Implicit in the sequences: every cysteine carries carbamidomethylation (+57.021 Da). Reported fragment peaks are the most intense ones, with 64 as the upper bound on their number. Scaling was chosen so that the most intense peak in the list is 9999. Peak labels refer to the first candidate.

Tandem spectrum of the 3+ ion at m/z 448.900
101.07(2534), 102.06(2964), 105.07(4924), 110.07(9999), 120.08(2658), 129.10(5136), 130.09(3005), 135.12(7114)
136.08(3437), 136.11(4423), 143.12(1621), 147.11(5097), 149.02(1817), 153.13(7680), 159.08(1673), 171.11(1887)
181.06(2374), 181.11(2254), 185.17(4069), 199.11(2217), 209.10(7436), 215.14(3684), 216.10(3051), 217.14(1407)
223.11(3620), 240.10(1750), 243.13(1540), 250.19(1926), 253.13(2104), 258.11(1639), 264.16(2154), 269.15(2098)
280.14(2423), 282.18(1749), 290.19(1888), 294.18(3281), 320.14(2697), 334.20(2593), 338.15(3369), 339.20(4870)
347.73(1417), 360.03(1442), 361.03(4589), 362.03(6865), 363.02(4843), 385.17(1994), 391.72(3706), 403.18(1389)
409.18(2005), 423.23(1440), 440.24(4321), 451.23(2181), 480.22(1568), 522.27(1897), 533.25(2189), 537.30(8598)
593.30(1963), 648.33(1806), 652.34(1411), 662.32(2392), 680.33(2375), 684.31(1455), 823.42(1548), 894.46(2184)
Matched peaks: 153.13: y_1 +K[Label:13C(6)]; 282.18: y_2 +E; 339.20: y_3 +G; 440.24: y_4 +T; 537.30: y_5 +P; 269.15: y_5++; 823.42: y_8 +ASQ; 894.46: y_9 +A; 243.13: b_2 +IE; 451.23: b_4 +AH; 522.27: b_5 +A; 593.30: b_6 +A; 680.33: b_7 +S; 135.12: y_1-H2O; 136.11: y_1-NH3; 264.16: y_2-H2O; 648.33: y_6-NH3; 662.32: b_7-H2O; 215.14: a_2; 423.23: a_4; 652.34: a_7; 280.14: int. AHA; 320.14: int. EAH-H2O; 338.15: int. EAH; 385.17: int. PTGE; 409.18: int. EAHA; 101.07: imm. Q; 102.06: imm. E; 110.07: imm. H
Best hit: IEAHAASQPTGEK[Label:13C(6)]
Reliability: 0.99
Formula: C50[13C]6H91N17O21
Explained intensity: 48%
Cleavages seen: 10 of 12
Species: Mus musculus
Measured neutral mass: 1343.678 Da
Order not shown by the fragments: I1-E2, A3-H4

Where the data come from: This sample is of Mus musculus origin. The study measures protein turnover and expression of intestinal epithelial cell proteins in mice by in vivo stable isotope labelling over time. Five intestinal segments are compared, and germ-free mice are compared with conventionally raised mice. Sample details: treatment: germ-free. Proteolysis was carried out with trypsin. Fragment ions were generated by HCD.